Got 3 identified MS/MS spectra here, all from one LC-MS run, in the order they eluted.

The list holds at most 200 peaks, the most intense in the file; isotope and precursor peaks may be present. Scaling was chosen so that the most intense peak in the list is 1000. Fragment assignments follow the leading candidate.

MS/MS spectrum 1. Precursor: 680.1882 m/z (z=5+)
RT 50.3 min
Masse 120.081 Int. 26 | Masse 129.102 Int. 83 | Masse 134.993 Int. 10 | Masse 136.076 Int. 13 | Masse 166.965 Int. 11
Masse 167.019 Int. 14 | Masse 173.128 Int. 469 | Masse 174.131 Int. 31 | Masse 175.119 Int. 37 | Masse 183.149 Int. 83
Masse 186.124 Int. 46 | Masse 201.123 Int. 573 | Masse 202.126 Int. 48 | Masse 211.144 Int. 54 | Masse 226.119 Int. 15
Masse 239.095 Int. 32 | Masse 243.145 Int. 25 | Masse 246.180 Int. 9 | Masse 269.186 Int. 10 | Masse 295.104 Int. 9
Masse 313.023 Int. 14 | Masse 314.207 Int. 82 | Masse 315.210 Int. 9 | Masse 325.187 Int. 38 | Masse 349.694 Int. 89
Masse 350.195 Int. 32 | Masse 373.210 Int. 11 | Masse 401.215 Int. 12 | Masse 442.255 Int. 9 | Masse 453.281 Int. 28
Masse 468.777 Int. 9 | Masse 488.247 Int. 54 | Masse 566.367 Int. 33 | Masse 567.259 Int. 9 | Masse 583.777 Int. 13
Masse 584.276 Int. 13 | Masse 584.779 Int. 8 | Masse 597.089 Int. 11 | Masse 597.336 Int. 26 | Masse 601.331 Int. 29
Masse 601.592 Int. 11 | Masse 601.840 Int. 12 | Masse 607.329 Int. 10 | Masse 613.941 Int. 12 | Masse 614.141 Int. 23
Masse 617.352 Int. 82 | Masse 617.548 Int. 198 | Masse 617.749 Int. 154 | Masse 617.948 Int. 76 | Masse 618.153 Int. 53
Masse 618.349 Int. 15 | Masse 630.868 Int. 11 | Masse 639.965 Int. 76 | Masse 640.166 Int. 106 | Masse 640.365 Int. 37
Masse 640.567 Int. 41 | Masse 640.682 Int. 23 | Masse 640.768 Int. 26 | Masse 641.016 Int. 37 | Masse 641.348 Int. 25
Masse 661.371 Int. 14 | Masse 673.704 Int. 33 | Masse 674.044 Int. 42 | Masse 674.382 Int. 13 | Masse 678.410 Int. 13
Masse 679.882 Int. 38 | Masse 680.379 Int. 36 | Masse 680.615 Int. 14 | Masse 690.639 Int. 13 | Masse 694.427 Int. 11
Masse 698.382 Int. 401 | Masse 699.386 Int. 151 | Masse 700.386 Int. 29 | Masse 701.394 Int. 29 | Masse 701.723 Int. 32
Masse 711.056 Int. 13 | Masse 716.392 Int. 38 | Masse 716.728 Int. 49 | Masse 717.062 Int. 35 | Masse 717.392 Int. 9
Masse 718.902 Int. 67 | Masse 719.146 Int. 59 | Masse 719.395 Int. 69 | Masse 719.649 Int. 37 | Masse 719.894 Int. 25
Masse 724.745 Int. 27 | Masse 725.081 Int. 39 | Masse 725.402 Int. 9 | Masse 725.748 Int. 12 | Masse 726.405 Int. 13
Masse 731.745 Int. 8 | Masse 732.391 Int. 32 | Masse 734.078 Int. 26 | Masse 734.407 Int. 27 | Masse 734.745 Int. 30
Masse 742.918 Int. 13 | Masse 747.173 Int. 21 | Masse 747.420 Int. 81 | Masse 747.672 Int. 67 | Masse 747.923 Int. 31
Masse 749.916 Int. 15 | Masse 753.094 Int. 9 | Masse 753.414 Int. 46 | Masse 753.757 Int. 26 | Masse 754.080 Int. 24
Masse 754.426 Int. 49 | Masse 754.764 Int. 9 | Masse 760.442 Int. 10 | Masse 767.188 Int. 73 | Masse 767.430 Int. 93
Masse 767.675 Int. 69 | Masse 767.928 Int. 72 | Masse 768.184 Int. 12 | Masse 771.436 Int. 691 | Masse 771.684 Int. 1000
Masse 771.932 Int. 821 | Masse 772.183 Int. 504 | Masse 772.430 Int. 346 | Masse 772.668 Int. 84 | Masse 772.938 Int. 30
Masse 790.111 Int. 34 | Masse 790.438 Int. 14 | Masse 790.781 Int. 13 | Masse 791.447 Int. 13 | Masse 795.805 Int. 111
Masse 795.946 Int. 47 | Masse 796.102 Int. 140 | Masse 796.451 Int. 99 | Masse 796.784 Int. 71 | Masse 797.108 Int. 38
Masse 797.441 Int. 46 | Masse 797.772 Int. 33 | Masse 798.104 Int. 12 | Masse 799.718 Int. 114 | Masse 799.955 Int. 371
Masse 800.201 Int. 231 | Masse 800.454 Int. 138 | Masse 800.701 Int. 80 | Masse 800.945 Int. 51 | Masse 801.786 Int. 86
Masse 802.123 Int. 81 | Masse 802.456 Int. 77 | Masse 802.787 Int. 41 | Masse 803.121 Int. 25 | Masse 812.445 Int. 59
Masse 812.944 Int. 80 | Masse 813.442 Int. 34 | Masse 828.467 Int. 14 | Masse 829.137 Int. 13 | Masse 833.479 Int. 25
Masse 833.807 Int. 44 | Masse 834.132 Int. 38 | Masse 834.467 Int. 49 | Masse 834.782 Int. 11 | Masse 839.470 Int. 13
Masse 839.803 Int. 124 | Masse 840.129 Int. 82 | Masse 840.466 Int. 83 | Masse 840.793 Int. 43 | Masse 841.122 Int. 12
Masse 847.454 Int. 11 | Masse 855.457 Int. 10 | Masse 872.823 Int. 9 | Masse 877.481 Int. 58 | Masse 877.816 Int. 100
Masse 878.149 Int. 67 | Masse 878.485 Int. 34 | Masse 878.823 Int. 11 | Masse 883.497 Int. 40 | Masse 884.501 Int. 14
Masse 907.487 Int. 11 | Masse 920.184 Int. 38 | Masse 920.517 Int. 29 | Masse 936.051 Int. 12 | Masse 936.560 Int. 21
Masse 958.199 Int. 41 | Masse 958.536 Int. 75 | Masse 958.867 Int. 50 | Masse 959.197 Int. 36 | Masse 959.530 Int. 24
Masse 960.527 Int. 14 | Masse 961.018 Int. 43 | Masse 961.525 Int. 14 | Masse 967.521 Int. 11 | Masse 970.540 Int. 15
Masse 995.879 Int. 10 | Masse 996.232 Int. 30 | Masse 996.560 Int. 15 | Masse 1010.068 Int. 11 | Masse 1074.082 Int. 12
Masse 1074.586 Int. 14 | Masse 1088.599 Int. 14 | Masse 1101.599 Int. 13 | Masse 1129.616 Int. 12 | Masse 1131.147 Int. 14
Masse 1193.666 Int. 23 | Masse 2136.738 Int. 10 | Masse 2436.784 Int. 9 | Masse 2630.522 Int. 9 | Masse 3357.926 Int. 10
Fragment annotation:
y1 +R	175.119
y3 +PE	401.215
y4 +S	488.247
y5 +L	601.331
y6 +P	698.382
y6^2	349.694
y8 +GK	883.497
y8^2	442.255
y12^2	607.329
y18^3	640.682
y19^2 +V	1010.068
y19^3	673.704
y20^2 +Q	1074.082
y20^3	716.392
y21^3 +L	754.080
y24^3 +LQE	877.481
y25^3 +K	920.184
y26^3 +N	958.199
y27^3 +I	995.879
y28^5 +P	617.352
y29^5 +I	639.965
b2 +TV	201.123
b3 +I	314.207
a2	173.128
int(PIN)	325.187
int(PINK)	453.281
int(PINKL)	566.367
int(PINKLQ)	694.427
a2 isotope	174.131
b2 isotope	202.126
b3 isotope	315.210
y6^2 isotope	350.195
y28^5 isotope	617.548
y28^5 2nd isotope	617.749
y28^5 3rd isotope	617.948
y29^5 isotope	640.166
y29^5 2nd isotope	640.365
y29^5 3rd isotope	640.567
y18^3 isotope	641.016
y18^3 2nd isotope	641.348
y19^3 isotope	674.044
y19^3 2nd isotope	674.382
y6 isotope	699.386
y6 2nd isotope	700.386
y20^3 isotope	716.728
y20^3 2nd isotope	717.062
y20^3 3rd isotope	717.392
y24^3 isotope	877.816
y24^3 2nd isotope	878.149
y24^3 3rd isotope	878.485
y8 isotope	884.501
y25^3 isotope	920.517
y26^3 isotope	958.536
y26^3 2nd isotope	958.867
y26^3 3rd isotope	959.197
y20^2 isotope	1074.586
Peptide candidates:
1. TVIPINKLQELQVNLVRSHSSGVGKPLSPER as its M+1 isotope - 0.85
Calculated monoisotopic mass: 3394.9049 Da
Share of listed intensity explained: 31%
Stretches of unproven order: T1-V2, L8-E10, N14-H19, S20-V23, G24-K25, P29-E30

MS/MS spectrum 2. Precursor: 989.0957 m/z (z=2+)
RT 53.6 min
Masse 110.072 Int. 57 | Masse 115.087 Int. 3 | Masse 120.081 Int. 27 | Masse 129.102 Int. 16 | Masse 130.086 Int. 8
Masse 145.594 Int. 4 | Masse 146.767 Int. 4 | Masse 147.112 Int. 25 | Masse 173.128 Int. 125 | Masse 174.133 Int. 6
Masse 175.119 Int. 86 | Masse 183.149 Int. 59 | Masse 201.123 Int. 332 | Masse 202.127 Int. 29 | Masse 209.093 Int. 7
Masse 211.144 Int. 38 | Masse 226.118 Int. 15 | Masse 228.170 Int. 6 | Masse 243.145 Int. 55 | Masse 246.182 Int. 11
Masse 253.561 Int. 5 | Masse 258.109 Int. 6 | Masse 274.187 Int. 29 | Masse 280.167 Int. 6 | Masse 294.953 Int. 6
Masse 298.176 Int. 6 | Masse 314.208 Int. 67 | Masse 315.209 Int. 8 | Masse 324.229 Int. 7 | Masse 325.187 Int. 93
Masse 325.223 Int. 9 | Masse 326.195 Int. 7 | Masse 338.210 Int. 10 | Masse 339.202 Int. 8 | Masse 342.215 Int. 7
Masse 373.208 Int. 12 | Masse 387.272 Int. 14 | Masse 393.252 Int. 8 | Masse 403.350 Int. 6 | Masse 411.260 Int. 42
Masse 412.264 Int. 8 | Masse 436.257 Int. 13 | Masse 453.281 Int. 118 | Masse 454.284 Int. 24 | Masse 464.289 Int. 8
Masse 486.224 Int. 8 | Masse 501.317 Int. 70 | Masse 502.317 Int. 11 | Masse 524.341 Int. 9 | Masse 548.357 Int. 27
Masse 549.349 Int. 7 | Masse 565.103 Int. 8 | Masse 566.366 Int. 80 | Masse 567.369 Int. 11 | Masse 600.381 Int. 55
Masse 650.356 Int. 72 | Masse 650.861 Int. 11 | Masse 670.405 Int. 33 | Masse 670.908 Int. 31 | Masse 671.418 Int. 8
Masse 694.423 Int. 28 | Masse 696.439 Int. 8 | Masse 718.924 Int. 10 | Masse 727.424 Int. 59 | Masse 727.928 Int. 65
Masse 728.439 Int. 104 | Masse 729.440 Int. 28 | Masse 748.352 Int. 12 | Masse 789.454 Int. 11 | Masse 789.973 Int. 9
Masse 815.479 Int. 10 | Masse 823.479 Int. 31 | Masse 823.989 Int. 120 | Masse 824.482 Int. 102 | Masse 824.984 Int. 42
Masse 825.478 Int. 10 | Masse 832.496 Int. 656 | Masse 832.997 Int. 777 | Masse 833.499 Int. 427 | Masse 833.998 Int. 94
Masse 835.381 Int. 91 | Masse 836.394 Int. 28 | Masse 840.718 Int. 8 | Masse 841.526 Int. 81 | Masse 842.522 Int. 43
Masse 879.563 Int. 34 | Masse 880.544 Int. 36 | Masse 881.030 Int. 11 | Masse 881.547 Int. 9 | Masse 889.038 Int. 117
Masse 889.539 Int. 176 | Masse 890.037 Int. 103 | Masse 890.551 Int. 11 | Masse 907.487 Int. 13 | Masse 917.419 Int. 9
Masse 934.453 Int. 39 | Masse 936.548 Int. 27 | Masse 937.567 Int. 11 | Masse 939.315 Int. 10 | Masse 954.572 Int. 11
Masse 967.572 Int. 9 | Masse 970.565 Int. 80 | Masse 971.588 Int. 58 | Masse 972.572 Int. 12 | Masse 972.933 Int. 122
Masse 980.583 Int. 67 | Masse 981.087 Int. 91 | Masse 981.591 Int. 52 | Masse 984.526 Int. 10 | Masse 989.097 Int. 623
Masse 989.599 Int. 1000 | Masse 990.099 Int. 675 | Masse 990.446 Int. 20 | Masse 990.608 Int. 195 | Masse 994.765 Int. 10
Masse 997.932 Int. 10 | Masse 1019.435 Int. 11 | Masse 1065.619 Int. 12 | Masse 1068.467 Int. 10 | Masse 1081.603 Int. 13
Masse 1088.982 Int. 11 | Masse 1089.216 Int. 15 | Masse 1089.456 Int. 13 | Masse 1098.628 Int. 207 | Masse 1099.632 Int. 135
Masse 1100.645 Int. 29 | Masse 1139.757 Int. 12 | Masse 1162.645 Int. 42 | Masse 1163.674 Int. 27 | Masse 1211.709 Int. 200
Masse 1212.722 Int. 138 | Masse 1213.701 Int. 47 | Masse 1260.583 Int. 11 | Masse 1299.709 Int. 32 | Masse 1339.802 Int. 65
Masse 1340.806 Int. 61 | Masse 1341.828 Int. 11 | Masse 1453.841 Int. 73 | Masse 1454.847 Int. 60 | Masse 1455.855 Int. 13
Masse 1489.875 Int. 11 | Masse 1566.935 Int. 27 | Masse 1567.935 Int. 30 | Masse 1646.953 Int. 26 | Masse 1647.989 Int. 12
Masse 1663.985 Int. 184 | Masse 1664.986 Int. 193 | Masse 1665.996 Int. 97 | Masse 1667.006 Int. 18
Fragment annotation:
y1 +R	175.119
y2 +V	274.187
y3 +L	387.272
y4 +N	501.317
y5 +V	600.381
y6 +Q	728.439
y7 +L	841.526
y8 +E	970.565
y9 +Q	1098.628
y10 +L	1211.709
y11 +K	1339.802
y11^2	670.405
y12 +N	1453.841
y12^2	727.424
y13 +I	1566.935
y14 +P	1663.985
y14^2	832.496
y15^2 +I	889.038
b2 +TV	201.123
b3 +I	314.208
b4 +P	411.260
b5 +I	524.341
b8 +NKL	879.563
y9-NH3	1081.603
y14-NH3	1646.953
y14-NH3^2	823.989
b4-H2O	393.252
a2	173.128
p-NH3^2	980.583
p^2	989.097
int(IP-CO)	183.149
int(IP)	211.144
int(NK)	243.145
int(QE)	258.109
int(IPI)	324.229
int(PIN)	325.187
int(PINK)	453.281
int(PINKL)	566.366
int(PINKLQ)	694.423
a2 isotope	174.133
b2 isotope	202.127
b3 isotope	315.209
b4 isotope	412.264
int(PINK) isotope	454.284
y4 isotope	502.317
int(PINKL) isotope	567.369
y11^2 isotope	670.908
y12^2 isotope	727.928
y6 isotope	729.440
y14^2 isotope	832.997
y14^2 2nd isotope	833.499
y14^2 3rd isotope	833.998
y15^2 isotope	889.539
y15^2 2nd isotope	890.037
p-NH3^2 isotope	981.087
p-NH3^2 2nd isotope	981.591
p^2 isotope	989.599
p^2 2nd isotope	990.099
p^2 3rd isotope	990.608
y9 isotope	1099.632
y9 2nd isotope	1100.645
y10 isotope	1212.722
y11 isotope	1340.806
y12 isotope	1454.847
y12 2nd isotope	1455.855
y13 isotope	1567.935
y14 isotope	1664.986
y14 2nd isotope	1665.996
y14 3rd isotope	1667.006
Peptide candidates:
1. TVIPINKLQELQVNLVR - 0.99
Calculated monoisotopic mass: 1976.1782 Da
Mass error: -0.7 ppm
Share of listed intensity explained: 85%
Stretches of unproven order: T1-V2

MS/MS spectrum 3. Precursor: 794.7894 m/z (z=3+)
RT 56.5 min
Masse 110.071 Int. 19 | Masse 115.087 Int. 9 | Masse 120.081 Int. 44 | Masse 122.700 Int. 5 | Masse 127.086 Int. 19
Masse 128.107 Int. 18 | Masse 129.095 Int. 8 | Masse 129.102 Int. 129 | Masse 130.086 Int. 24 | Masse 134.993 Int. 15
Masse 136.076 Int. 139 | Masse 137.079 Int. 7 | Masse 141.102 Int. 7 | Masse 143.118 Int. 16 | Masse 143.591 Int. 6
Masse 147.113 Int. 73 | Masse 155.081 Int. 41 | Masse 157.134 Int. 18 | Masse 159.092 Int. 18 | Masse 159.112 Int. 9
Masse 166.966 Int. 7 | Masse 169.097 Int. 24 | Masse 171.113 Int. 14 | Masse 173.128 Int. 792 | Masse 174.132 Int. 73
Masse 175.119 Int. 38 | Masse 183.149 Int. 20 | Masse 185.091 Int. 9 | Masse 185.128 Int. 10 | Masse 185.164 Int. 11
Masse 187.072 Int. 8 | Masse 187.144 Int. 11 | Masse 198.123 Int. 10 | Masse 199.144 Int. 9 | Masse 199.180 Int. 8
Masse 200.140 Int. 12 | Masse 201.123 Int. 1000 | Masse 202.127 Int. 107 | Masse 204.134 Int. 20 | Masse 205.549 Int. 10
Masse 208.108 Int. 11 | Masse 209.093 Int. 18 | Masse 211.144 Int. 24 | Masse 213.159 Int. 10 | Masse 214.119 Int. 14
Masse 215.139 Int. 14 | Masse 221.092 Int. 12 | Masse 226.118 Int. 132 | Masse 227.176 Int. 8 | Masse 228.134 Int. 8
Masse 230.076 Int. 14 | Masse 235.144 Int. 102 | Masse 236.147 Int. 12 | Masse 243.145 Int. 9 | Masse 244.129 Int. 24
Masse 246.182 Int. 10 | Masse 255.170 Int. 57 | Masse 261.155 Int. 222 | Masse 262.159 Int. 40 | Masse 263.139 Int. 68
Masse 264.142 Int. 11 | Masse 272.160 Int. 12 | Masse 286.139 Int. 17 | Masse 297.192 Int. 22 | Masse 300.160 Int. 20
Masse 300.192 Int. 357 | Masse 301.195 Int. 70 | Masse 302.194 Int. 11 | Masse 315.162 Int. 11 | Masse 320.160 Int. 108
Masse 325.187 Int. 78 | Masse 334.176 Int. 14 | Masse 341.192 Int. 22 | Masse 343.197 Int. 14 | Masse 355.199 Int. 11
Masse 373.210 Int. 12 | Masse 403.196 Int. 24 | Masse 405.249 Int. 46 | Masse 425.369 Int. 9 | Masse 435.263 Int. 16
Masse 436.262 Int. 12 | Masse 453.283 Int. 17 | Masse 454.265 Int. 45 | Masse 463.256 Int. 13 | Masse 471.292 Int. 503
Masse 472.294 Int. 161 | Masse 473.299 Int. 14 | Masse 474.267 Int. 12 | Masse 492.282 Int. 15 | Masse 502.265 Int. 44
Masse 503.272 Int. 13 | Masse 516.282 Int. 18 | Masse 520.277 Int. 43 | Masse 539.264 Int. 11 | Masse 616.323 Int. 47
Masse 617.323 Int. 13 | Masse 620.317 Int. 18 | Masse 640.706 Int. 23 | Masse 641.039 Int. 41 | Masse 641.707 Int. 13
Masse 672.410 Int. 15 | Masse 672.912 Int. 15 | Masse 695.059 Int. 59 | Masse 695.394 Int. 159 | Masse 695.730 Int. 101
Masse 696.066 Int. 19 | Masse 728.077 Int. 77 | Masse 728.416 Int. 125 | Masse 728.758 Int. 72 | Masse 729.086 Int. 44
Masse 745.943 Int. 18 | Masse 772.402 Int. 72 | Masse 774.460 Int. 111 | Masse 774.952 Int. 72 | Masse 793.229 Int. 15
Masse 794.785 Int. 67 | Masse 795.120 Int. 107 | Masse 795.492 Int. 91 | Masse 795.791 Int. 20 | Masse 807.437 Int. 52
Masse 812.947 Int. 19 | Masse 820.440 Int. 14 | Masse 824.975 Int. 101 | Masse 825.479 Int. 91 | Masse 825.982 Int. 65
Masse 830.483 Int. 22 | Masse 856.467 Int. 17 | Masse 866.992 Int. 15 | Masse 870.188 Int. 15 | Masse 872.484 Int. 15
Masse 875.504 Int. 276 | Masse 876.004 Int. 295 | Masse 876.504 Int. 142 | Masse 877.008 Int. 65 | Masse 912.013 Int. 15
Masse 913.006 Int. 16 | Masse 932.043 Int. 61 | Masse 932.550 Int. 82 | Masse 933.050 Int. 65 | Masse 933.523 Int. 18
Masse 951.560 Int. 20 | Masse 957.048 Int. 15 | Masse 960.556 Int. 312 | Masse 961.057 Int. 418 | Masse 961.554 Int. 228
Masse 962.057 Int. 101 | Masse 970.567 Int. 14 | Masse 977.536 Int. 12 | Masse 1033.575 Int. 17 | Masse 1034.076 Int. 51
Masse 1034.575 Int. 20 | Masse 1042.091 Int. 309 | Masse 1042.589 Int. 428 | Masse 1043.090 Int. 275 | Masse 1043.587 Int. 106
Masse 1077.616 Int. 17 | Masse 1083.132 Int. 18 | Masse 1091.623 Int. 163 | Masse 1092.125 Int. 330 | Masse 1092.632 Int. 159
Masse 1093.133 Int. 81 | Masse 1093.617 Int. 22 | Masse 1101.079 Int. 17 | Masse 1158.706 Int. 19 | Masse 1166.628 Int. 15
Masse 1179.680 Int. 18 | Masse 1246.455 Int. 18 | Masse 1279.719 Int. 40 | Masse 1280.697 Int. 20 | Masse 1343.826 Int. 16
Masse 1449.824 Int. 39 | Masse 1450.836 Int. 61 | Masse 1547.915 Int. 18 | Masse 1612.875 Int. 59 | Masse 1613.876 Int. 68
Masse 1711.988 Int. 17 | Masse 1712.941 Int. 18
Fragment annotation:
y1 +K	147.113
y2 +N	261.155
y4 +PI	471.292
y10	1158.706
y12 +GK	1343.826
y12^2	672.410
y13^2 +F	745.943
y14 +G	1547.915
y14^2	774.460
y15^2 +T	824.975
y16^2 +T	875.504
y17^2 +I	932.043
y18^2 +G	960.556
y19^2 +Y	1042.091
y19^3	695.059
y20^2 +V	1091.623
b2 +TV	201.123
b3 +V	300.192
b4 +Y	463.256
b5 +G	520.277
y1-H2O	129.102
y1-NH3	130.086
y2-H2O	243.145
y2-NH3	244.129
y4-H2O	453.283
y4-NH3	454.265
y16-NH3^2	866.992
y18-H2O^2	951.560
y19-NH3^2	1033.575
b5-H2O	502.265
a2	173.128
a4	435.263
a5	492.282
p^3	794.785
int(GI-CO)	143.118
int(GI)	171.113
int(IP-CO)	183.149
int(VI-CO)	185.164
int(IT-CO)	187.144
int(VV)	199.144
int(IN-CO)	200.140
int(IP)	211.144
int(VI)	213.159
int(IT)	215.139
int(YG)	221.092
int(IN)	228.134
int(VY-CO)	235.144
int(VY)	263.139
int(GIT)	272.160
int(VYG)	320.160
int(PIN)	325.187
int(YGI)	334.176
int(GITT)	373.210
F immonium	120.081
Y immonium	136.076
Y immonium isotope	137.079
a2 isotope	174.132
b2 isotope	202.127
int(VY-CO) isotope	236.147
y2 isotope	262.159
int(VY) isotope	264.142
b3 isotope	301.195
y4 isotope	472.294
y4 2nd isotope	473.299
b5-H2O isotope	503.272
y12^2 isotope	672.912
p^3 isotope	795.120
y15^2 isotope	825.479
y15^2 2nd isotope	825.982
y16^2 isotope	876.004
y16^2 2nd isotope	876.504
y16^2 3rd isotope	877.008
y17^2 isotope	932.550
y17^2 2nd isotope	933.050
y18^2 isotope	961.057
y18^2 2nd isotope	961.554
y18^2 3rd isotope	962.057
y19^2 isotope	1042.589
y19^2 2nd isotope	1043.090
y19^2 3rd isotope	1043.587
y20^2 isotope	1092.125
y20^2 2nd isotope	1092.632
y20^2 3rd isotope	1093.133
Peptide candidates:
1. TVVYGITTGFGKFARTVIPINK - 0.99
Calculated monoisotopic mass: 2381.3471 Da
Mass error: -0.3 ppm
Share of listed intensity explained: 78%
Stretches of unproven order: T1-V2, G11-K12, F13-I18, P19-I20

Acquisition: Sampled organism(s): Homo sapiens. The enzyme used for digestion was trypsin. Fragment ions were generated by HCD.